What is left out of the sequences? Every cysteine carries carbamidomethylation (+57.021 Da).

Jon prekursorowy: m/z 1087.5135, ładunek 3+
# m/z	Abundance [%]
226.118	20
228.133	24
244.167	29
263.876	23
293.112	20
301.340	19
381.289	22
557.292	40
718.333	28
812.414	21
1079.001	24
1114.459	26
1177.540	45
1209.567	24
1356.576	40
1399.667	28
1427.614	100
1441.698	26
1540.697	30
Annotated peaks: -
ID: unassigned
Measured neutral mass: 3259.519 Da

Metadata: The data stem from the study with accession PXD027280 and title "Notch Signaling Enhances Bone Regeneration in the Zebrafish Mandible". The material is from Danio rerio. Proteins were digested with trypsin. Source instrument: Q Exactive HF. These are deconvoluted peaks, so an ion of higher charge, the precursor included, can appear at its 1+ m/z.